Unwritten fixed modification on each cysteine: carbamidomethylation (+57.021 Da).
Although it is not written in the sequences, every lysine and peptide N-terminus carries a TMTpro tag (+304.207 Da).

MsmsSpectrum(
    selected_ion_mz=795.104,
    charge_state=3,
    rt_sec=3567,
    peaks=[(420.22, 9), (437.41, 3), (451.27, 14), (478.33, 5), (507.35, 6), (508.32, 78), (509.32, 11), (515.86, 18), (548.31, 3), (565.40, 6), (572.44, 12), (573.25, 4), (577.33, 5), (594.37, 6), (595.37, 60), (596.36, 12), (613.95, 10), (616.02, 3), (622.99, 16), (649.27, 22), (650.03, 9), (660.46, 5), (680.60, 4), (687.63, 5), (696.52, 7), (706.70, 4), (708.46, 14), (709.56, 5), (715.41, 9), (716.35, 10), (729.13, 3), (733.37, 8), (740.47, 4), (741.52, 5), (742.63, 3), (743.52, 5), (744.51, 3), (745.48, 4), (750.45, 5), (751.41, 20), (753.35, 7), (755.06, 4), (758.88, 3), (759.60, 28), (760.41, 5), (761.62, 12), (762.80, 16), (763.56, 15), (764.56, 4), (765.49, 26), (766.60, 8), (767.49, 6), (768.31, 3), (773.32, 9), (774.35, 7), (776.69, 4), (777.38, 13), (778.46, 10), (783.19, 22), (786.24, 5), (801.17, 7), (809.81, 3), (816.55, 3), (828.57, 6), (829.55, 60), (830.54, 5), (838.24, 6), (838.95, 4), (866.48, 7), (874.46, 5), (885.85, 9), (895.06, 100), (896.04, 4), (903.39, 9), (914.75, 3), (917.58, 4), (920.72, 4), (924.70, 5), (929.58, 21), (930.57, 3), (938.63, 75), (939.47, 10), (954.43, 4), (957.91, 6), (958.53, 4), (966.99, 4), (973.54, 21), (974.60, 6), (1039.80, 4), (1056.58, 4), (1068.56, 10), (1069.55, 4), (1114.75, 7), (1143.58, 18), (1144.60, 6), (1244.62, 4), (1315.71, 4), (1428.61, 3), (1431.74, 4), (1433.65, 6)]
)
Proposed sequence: DPAQASVGLTADSTGLSGK [99%]
Elemental formula: C89[13C]14H173N23[15N]4O36
Monoisotopic mass: 2382.2888 Da
Source protein: Serine/threonine-protein kinase WNK2 (WNK2, Q9Y3S1)
Protein positions: 2025-2043
Precursor neutral mass: 2382.290 Da
Marked peaks: 451.27 [y1+], 508.32 [y2+], 595.37 [y3+], 708.46 [y4+], 765.49 [y5+], 866.48 [y6+], 1068.56 [y8+], 420.22 [b1+], 716.35 [b4+], 874.46 [b6+], 973.54 [b7+], 515.86 [b8++], 1143.58 [b9+], 572.44 [b9++], 1244.62 [b10+], 622.99 [b10++], 1315.71 [b11+], 759.60 [b13++], 895.06 [b16++], 938.63 [b17++], 966.99 [b18++], 577.33 [y3-H2O+], 613.95 [b10-H2O++], 649.27 [b11-H2O++], 829.55 [b15-H2O++], 929.58 [b17-H2O++], 509.32 [y2+ isotope], 596.36 [y3+ isotope], 709.56 [y4+ isotope], 766.60 [y5+ isotope], 974.60 [b7+ isotope], 1069.55 [y8+ isotope], 1144.60 [b9+ isotope]

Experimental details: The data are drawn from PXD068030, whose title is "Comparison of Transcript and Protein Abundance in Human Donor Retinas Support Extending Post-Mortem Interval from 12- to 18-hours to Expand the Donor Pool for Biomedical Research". Sample species: Homo sapiens. Sample details: material: retina (macular punch inferior to fovea); mixed in multiplex: post-mortem interval 12 h and 18 h, 7 donors; fraction: high pH fraction 23% acetonitrile. Enzyme: trypsin. Mass spectrometer: Orbitrap Eclipse. Fragmentation method: CID. Fragments were measured at unit resolution, so match them within 0.5 m/z.